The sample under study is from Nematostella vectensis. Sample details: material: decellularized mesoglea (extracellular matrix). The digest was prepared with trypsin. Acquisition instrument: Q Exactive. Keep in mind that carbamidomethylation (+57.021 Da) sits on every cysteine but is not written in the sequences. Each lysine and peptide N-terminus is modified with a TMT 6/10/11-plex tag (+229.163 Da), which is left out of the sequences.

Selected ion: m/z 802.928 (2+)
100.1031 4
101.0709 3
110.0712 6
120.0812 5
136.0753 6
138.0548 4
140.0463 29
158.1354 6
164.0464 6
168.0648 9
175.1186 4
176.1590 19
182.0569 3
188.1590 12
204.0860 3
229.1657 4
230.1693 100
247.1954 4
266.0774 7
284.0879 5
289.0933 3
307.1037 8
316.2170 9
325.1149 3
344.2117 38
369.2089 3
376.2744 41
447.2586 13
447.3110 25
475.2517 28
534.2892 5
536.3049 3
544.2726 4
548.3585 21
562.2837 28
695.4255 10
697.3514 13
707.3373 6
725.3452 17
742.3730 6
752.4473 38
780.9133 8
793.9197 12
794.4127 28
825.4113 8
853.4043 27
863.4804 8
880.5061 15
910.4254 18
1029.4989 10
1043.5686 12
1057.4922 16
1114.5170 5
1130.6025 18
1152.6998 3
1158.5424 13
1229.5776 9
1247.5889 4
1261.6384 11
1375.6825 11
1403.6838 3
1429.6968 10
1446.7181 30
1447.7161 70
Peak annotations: y1 at 376.2744; y2 at 447.3110; y3 at 548.3585; y4 at 695.4255; y5 at 752.4473; y6 at 880.5061; y7 at 1043.5686; y8 at 1130.6025; y9 at 1261.6384; b1 at 344.2117; b2 at 475.2517; b3 at 562.2837; b4 at 725.3452; b5 at 853.4043; b6 at 910.4254; b7 at 1057.4922; b8 at 1158.5424; b9 at 1229.5776; y6-NH3 at 863.4804; b3-H2O at 544.2726; b4-H2O at 707.3373; a1 at 316.2170; a2 at 447.2586; a3 at 534.2892; a4 at 697.3514; a5 at 825.4113; a7 at 1029.4989; precursor-H2O(2+) at 793.9197; precursor-NH3(2+) at 794.4127; immonium Q at 101.0709; immonium F at 120.0812; immonium Y at 136.0753; cleaved tag at 230.1693
Call: NMSYQGFTAK
Assignment confidence: almost certain
Lower-ranked matches: n/a
Mods: only the fixed ones
Theoretical neutral mass: 1603.8434 Da
Share of listed intensity explained: 68%
Protein match: leucine--tRNA ligase (NEMVEDRAFT_v1g107058, A7S766)
Residues: 206-215
Organism: Nematostella vectensis
Measured neutral mass: 1603.841 Da